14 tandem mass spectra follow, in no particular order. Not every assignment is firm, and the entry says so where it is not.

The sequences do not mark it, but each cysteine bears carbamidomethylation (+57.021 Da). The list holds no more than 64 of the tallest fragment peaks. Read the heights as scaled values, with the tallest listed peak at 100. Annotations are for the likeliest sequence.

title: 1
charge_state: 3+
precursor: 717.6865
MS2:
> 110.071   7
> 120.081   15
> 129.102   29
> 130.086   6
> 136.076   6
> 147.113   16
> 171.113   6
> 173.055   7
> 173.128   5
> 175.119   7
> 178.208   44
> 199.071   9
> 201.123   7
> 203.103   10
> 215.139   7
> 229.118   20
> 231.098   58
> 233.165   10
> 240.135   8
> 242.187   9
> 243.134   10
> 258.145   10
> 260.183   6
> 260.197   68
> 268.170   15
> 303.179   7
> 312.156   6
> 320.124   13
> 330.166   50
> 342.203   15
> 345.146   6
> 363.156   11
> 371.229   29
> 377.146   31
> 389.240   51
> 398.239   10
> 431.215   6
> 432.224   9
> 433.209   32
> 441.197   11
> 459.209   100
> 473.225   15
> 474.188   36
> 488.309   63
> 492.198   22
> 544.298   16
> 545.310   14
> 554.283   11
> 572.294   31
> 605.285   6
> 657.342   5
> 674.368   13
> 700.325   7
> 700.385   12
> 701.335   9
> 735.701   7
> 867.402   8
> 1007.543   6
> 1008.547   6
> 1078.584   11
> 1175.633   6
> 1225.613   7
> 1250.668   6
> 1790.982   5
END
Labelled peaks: no assignments
Peptide call: unassigned

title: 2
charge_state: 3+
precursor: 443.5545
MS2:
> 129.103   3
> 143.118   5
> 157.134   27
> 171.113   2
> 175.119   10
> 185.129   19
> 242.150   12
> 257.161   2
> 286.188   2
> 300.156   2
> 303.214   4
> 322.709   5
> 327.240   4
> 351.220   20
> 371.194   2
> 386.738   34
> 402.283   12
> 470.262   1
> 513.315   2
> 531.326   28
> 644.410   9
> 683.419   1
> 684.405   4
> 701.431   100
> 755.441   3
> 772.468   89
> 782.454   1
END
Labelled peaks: [(175.119, "y1"), (303.214, "y2"), (644.410, "y5"), (322.709, "y5²⁺"), (772.468, "y6"), (386.738, "y6²⁺"), (242.150, "b2"), (286.188, "y2-NH3"), (755.441, "y6-NH3"), (470.262, "int. QDIL")]
Peptide call: LQS(+79.97)M(+15.99)QDILKR as its M+1 isotope
Assignment confidence: 98%
Calculated monoisotopic mass: 1326.6367 Da; Explained intensity: 42%

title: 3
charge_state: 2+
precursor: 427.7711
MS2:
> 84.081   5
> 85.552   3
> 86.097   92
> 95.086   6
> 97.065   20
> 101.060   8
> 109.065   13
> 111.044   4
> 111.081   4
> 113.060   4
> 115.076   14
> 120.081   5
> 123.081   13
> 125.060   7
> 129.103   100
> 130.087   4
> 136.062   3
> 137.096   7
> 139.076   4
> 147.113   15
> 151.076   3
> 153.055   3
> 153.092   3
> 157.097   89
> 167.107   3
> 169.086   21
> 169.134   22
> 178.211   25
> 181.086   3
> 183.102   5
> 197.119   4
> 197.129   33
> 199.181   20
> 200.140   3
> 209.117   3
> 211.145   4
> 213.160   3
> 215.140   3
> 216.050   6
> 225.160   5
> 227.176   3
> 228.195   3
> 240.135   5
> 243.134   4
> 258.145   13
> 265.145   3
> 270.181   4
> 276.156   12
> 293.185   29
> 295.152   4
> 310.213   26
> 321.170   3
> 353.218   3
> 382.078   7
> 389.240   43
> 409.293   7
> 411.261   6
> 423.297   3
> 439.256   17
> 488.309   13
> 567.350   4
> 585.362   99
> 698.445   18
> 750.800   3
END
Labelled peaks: [(147.113, "y1"), (276.156, "y2"), (389.240, "y3"), (488.309, "y4"), (585.362, "y5"), (293.185, "y5²⁺"), (698.445, "y6"), (129.103, "y1-H2O"), (130.087, "y1-NH3"), (258.145, "y2-H2O"), (567.350, "y5-H2O"), (310.213, "int. LPV"), (423.297, "int. LPVL"), (439.256, "int. PVLE"), (84.081, "K-NH3 immonium"), (86.097, "L/I immonium")]
Peptide call: (+42.01)-LLPVLEK as its M+1 isotope
Assignment confidence: 90%
Calculated monoisotopic mass: 852.5321 Da; Explained intensity: 53%

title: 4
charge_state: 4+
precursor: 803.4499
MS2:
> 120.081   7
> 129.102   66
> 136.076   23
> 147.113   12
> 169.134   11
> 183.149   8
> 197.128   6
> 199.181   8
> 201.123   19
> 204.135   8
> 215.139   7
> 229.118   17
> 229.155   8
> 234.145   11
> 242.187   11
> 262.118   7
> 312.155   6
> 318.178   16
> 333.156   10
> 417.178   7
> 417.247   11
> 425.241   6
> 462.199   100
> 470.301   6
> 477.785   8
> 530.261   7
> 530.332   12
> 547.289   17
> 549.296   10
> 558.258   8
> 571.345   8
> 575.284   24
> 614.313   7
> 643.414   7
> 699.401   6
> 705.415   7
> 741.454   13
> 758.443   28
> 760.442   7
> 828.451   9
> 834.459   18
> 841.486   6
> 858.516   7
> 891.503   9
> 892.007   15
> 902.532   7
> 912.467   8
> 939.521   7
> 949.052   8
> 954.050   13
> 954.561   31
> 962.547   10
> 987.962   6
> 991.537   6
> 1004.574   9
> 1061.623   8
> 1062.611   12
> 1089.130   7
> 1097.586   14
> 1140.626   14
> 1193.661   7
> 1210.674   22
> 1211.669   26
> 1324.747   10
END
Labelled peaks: no assignments
Peptide call: unknown

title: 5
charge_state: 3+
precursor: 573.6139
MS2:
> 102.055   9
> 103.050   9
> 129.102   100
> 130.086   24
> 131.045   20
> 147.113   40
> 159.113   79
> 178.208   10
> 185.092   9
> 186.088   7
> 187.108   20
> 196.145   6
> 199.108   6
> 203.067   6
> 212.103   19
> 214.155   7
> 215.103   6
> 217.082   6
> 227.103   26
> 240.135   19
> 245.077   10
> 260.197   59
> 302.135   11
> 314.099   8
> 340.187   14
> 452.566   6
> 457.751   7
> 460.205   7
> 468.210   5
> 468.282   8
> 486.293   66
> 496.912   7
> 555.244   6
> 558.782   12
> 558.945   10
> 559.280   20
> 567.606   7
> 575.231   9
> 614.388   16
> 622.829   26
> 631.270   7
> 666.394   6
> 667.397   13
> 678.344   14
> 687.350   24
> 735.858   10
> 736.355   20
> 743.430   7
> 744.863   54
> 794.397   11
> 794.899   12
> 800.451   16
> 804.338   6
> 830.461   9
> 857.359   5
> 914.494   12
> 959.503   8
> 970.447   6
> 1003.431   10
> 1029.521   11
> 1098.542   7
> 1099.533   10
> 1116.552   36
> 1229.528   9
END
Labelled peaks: [(147.113, "y1"), (260.197, "y2"), (486.293, "y4"), (614.388, "y5"), (743.430, "y6"), (800.451, "y7"), (914.494, "y8"), (457.751, "y8²⁺"), (1029.521, "y9"), (1116.552, "y10"), (558.782, "y10²⁺"), (622.829, "y11²⁺"), (687.350, "y12²⁺"), (744.863, "y13²⁺"), (496.912, "y13³⁺"), (794.397, "y14²⁺"), (129.102, "y1-H2O"), (130.086, "y1-NH3"), (468.282, "y4-H2O"), (1098.542, "y10-H2O"), (1099.533, "y10-NH3"), (678.344, "y12-H2O²⁺"), (735.858, "y13-H2O²⁺"), (736.355, "y13-NH3²⁺"), (102.055, "a1"), (187.108, "int. VD-CO"), (199.108, "int. PE-CO"), (203.067, "int. SD"), (215.103, "int. VD"), (217.082, "int. DE-CO"), (227.103, "int. PE"), (245.077, "int. DE"), (340.187, "int. PEI"), (460.205, "int. DEKS"), (559.280, "y10²⁺+i"), (794.899, "y14²⁺+i")]
Peptide call: (+42.01)-SVDEKSDNGEKPEIK as its M+2 isotope
Assignment confidence: 99%
Calculated monoisotopic mass: 1715.8214 Da; Explained intensity: 69%

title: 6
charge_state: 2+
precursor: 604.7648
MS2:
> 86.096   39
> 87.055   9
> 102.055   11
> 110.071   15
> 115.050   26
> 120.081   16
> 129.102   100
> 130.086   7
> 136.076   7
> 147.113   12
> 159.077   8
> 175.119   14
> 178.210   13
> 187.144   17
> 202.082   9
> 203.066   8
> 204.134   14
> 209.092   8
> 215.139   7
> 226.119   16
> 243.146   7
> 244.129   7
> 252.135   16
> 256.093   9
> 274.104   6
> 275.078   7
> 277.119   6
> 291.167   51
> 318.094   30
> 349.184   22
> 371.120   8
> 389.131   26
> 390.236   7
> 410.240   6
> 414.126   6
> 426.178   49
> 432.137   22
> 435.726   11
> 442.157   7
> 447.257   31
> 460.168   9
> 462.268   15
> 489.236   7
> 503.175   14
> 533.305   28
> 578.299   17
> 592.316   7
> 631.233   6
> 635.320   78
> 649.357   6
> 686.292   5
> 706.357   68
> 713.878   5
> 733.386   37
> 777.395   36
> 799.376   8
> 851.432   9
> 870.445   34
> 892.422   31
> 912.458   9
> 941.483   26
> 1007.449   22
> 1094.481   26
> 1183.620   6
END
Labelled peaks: [(147.113, "y1"), (204.134, "y2"), (291.167, "y3"), (390.236, "y4"), (447.257, "y5"), (578.299, "y6"), (635.320, "y7"), (706.357, "y8"), (777.395, "y9"), (892.422, "y10"), (1007.449, "y11"), (1094.481, "y12"), (129.102, "y1-H2O"), (130.086, "y1-NH3"), (226.119, "int. GVS-H2O"), (244.129, "int. GVS"), (318.094, "int. SDD"), (389.131, "int. SDDA")]
Peptide call: (+42.01)-ASDDAAGMGVSGK as its M+1 isotope
Assignment confidence: 99%
Calculated monoisotopic mass: 1206.5187 Da; Explained intensity: 48%

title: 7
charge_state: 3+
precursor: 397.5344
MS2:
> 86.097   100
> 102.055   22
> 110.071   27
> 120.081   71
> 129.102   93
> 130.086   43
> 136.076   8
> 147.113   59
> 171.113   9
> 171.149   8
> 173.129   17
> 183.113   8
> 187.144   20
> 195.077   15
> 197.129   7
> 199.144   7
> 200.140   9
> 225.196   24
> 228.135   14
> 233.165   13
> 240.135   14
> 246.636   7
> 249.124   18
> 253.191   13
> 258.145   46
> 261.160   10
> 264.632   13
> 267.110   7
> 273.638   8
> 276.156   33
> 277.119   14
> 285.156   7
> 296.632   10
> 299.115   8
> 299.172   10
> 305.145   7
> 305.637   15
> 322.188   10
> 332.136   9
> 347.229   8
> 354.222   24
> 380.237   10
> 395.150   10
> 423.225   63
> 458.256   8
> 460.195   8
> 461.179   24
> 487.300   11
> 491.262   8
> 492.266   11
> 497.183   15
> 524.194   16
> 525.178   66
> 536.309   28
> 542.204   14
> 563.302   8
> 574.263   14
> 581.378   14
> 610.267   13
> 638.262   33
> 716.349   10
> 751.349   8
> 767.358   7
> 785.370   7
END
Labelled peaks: [(147.113, "y1"), (276.156, "y2"), (423.225, "y3"), (536.309, "y4"), (458.256, "y7²⁺"), (542.204, "b4"), (129.102, "y1-H2O"), (130.086, "y1-NH3"), (258.145, "y2-H2O"), (395.150, "b3-H2O"), (524.194, "b4-H2O"), (525.178, "b4-NH3"), (638.262, "b5-NH3"), (751.349, "b6-NH3"), (233.165, "int. LF-CO"), (249.124, "int. FE-CO"), (261.160, "int. LF"), (267.110, "int. HE"), (277.119, "int. FE"), (86.097, "L/I immonium"), (102.055, "E immonium"), (110.071, "H immonium"), (120.081, "F immonium")]
Peptide call: QM(+15.99)HEILFEK
Assignment confidence: 99%
Calculated monoisotopic mass: 1189.5801 Da; Error: +1.0 ppm; Explained intensity: 63%

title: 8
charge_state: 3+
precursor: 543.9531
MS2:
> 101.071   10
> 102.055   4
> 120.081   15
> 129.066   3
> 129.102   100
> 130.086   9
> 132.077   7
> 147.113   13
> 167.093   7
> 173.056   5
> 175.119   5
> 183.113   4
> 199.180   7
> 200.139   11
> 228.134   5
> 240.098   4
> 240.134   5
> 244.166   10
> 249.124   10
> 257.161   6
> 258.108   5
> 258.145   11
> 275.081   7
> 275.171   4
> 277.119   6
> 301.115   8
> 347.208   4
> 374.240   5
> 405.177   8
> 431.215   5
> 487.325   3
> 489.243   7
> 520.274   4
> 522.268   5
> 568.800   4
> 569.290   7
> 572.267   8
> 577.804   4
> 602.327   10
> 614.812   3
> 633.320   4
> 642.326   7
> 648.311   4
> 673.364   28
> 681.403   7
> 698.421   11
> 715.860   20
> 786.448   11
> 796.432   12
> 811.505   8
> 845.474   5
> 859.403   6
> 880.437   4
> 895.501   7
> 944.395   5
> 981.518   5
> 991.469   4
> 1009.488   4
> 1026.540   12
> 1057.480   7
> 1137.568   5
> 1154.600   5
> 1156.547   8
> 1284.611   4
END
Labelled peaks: no assignments
Peptide call: unidentified

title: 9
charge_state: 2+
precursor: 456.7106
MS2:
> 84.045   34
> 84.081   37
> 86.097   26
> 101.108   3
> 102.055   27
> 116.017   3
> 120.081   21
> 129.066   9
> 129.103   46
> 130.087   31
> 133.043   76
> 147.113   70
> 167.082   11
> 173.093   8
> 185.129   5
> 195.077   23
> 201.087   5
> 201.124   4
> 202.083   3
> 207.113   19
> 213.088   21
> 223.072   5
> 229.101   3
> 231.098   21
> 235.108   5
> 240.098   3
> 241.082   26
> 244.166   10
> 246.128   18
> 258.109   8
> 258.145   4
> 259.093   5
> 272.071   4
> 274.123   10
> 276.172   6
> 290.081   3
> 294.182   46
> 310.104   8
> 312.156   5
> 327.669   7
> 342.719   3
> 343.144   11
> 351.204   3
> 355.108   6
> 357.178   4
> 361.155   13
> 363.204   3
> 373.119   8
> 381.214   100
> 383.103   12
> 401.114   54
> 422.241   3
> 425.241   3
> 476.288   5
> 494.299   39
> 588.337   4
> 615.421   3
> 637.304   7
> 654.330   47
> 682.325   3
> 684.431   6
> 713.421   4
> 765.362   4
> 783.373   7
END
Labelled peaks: [(147.113, "y1"), (294.182, "y2"), (381.214, "y3"), (494.299, "y4"), (654.330, "y5"), (327.669, "y5²⁺"), (259.093, "b2"), (129.103, "y1-H2O"), (130.087, "y1-NH3"), (276.172, "y2-H2O"), (363.204, "y3-H2O"), (476.288, "y4-H2O"), (637.304, "y5-NH3"), (241.082, "b2-H2O"), (401.114, "b3-H2O"), (231.098, "a2"), (201.124, "int. LS"), (207.113, "int. SF-CO"), (235.108, "int. SF"), (246.128, "int. CL-CO"), (274.123, "int. CL"), (343.144, "int. CLS-H2O"), (361.155, "int. CLS"), (84.081, "K-NH3 immonium"), (86.097, "L/I immonium"), (101.108, "K immonium"), (120.081, "F immonium"), (133.043, "C(cam) immonium")]
Peptide call: (+42.01)-N(+0.98)TCLSFK
Assignment confidence: 99%
Calculated monoisotopic mass: 911.4059 Da; Error: +0.9 ppm; Explained intensity: 73%

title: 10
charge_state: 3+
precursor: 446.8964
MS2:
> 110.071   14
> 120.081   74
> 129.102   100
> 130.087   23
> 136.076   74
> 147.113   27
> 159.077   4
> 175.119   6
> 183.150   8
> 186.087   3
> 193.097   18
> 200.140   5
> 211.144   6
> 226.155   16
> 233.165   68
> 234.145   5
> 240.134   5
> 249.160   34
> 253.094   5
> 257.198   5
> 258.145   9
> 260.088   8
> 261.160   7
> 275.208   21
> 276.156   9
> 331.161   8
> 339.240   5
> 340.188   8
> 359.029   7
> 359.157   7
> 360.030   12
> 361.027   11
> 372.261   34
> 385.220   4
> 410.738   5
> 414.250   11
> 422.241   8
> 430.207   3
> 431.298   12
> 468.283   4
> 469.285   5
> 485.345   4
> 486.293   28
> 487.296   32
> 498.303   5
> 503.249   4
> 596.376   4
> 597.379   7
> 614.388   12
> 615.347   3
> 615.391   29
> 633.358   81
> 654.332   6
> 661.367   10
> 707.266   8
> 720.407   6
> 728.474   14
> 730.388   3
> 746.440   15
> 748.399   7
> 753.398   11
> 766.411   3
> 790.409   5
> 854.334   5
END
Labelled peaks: [(147.113, "y1"), (275.208, "y2"), (372.261, "y3"), (485.345, "y4"), (707.266, "b6"), (854.334, "b7"), (129.102, "y1-H2O"), (130.087, "y1-NH3"), (257.198, "y2-H2O"), (615.391, "y5-NH3"), (339.240, "int. IPK"), (120.081, "F immonium")]
Peptide call: M(+15.99)KSNDDFIPKK
Assignment confidence: 99%
Calculated monoisotopic mass: 1337.6649 Da; Error: +1.8 ppm; Explained intensity: 33%

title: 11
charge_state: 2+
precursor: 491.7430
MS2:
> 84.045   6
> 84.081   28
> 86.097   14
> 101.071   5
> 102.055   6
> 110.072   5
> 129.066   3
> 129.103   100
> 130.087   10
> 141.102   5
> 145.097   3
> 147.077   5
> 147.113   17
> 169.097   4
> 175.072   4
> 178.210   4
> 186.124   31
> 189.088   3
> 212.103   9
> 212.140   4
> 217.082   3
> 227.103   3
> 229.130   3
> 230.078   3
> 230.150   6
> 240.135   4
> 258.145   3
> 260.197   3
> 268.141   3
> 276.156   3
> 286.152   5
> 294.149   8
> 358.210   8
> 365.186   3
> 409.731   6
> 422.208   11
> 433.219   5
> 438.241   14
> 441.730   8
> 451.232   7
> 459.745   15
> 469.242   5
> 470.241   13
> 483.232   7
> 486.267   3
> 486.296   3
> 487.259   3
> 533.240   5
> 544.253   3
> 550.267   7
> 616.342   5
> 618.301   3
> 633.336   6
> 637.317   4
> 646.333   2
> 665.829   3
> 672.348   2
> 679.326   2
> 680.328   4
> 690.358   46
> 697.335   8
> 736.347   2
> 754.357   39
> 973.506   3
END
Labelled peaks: [(147.113, "y1"), (294.149, "y2"), (365.186, "y3"), (422.208, "y4"), (550.267, "y5"), (697.335, "y6"), (754.357, "y7"), (441.730, "y8²⁺"), (129.103, "y1-H2O"), (130.087, "y1-NH3"), (230.150, "y2-CH4SO"), (358.210, "y4-CH4SO"), (486.267, "y5-CH4SO"), (533.240, "y5-NH3"), (633.336, "y6-CH4SO"), (690.358, "y7-CH4SO"), (409.731, "y8-CH4SO²⁺"), (433.219, "y8-NH3²⁺"), (84.045, "Q-NH3 immonium"), (84.081, "K-NH3 immonium"), (101.071, "Q immonium")]
Peptide call: (+42.01)-GKGFQGAM(+15.99)K as its M+1 isotope
Assignment confidence: 90%
Calculated monoisotopic mass: 980.4750 Da; Explained intensity: 59%

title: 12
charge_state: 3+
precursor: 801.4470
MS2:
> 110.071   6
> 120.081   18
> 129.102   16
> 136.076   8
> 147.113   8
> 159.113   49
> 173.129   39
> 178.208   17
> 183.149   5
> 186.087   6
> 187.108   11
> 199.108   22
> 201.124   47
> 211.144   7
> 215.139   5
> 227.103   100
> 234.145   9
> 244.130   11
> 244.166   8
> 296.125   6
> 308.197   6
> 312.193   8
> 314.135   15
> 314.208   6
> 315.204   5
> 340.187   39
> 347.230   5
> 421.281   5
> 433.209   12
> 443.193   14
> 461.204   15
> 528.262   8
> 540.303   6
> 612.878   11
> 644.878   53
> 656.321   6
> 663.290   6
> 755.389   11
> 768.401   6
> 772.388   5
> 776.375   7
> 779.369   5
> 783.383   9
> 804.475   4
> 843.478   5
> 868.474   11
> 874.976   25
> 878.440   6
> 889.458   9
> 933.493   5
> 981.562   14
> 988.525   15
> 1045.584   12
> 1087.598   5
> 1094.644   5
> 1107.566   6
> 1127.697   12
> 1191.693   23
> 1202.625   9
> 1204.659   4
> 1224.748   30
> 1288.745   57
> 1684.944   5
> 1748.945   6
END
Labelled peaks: [(147.113, "y1"), (244.166, "y2"), (528.262, "y4"), (656.321, "y5"), (755.389, "y6"), (868.474, "y7"), (981.562, "y8"), (1094.644, "y9"), (1191.693, "y10"), (1288.745, "y11"), (644.878, "y11²⁺"), (1748.945, "y15"), (874.976, "y15²⁺"), (201.124, "b2"), (314.208, "b3"), (540.303, "b5"), (129.102, "y1-H2O"), (804.475, "y7-CH4SO"), (1127.697, "y10-CH4SO"), (1224.748, "y11-CH4SO"), (612.878, "y11-CH4SO²⁺"), (1684.944, "y15-CH4SO"), (173.129, "a2"), (296.125, "int. PES-H2O"), (308.197, "int. PPI"), (314.135, "int. PES"), (340.187, "int. LPE"), (421.281, "int. PPII"), (461.204, "int. PESF"), (110.071, "H immonium"), (120.081, "F immonium")]
Peptide call: SILPEIPESFPPIIIVQHM(+15.99)PK as its M+1 isotope
Assignment confidence: 99%
Calculated monoisotopic mass: 2400.3127 Da; Explained intensity: 56%

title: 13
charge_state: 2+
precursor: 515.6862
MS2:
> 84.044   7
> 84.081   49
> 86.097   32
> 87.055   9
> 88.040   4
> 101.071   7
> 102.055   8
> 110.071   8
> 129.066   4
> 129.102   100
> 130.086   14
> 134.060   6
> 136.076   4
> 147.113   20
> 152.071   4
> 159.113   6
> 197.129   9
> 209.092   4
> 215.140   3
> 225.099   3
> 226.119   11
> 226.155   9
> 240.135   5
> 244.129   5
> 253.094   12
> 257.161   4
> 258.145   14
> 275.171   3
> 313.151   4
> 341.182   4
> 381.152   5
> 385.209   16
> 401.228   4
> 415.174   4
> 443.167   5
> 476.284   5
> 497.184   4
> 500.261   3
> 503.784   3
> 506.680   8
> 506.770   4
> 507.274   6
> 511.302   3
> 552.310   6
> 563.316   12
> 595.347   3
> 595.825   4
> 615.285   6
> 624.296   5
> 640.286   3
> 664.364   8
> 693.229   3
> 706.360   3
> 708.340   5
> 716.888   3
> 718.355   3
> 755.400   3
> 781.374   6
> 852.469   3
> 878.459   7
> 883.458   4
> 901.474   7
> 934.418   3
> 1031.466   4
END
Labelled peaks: no assignments
Peptide call: none found

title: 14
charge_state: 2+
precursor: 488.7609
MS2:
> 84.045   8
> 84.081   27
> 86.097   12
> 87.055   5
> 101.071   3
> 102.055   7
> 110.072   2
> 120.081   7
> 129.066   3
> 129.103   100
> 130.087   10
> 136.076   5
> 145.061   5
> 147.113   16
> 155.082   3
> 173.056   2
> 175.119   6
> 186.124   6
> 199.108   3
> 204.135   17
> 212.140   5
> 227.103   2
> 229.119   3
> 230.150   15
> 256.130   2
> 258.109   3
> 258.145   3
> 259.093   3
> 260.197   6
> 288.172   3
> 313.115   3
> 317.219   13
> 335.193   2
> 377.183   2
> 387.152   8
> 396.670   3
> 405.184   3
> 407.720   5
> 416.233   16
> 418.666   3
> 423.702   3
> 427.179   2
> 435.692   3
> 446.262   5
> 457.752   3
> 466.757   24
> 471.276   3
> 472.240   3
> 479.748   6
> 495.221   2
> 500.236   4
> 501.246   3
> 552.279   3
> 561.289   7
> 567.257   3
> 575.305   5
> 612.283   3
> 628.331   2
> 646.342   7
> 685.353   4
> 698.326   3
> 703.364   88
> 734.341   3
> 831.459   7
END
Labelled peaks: [(147.113, "y1"), (204.135, "y2"), (317.219, "y3"), (446.262, "y4"), (575.305, "y5"), (646.342, "y6"), (703.364, "y7"), (831.459, "y8"), (416.233, "y8²⁺"), (129.103, "y1-H2O"), (130.087, "y1-NH3"), (186.124, "y2-H2O"), (628.331, "y6-H2O"), (685.353, "y7-H2O"), (407.720, "y8-NH3²⁺"), (256.130, "b5-H2O²⁺"), (258.109, "int. GAE"), (387.152, "int. GAEE"), (84.045, "E-H2O immonium"), (84.081, "K-NH3 immonium"), (86.097, "L/I immonium"), (102.055, "E immonium")]
Peptide call: (+42.01)-TKGAEELGK as its M+2 isotope
Assignment confidence: 90%
Calculated monoisotopic mass: 973.5080 Da; Explained intensity: 67%

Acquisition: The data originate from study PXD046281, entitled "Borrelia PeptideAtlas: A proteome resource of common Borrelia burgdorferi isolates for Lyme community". Species: Borreliella burgdorferi. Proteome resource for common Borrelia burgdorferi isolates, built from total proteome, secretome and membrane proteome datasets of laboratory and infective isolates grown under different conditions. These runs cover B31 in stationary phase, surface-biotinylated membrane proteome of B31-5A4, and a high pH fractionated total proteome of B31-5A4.